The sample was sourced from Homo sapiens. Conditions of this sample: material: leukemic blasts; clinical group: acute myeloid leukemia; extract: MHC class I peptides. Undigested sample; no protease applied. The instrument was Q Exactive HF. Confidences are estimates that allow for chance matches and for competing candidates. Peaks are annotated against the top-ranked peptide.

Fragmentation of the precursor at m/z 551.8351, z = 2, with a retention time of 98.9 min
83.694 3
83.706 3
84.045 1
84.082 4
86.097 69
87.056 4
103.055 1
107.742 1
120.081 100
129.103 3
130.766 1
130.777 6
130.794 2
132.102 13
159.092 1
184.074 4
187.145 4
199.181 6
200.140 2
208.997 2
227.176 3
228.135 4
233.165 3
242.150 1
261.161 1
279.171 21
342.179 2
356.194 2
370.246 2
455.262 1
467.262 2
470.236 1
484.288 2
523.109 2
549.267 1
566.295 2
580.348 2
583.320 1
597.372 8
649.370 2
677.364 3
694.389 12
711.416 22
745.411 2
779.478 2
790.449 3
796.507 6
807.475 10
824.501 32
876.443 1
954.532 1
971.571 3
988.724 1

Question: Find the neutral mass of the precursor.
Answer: Neutral mass = 2 × (m/z − 1.00728) = 1101.656 Da.

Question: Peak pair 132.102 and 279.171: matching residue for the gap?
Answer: Gap of 147.069 observed, consistent with residue mass 147.068 for phenylalanine (F).

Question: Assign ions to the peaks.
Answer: imm(Q-17) at 84.045, imm(K-17) at 84.082, imm(L/I) at 86.097, imm(N) at 87.056, imm(F) at 120.081, y1 at 132.102, internal NL-28 at 200.140, internal NL at 228.135, internal LQ at 242.150, y2-18 at 261.161, y2 at 279.171, internal NLN at 342.179, internal LQN at 356.194, b3 at 370.246, internal NLNI at 455.262, b4-17 at 467.262, internal QNLN at 470.236, b4 at 484.288, b5-17 at 580.348, b5 at 597.372, b6-17 at 694.389, b6 at 711.416, a7 at 796.507, b7-17 at 807.475, b7 at 824.501, b8 at 971.571

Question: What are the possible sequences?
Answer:
  KLQNLNIFL 99%

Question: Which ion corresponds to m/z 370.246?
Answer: The peak at m/z 370.246 is b3: the first 3 residues (KLQ), charge 1+.

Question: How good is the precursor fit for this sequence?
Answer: By calculation the m/z is 551.8346, which means an error of +0.9 ppm.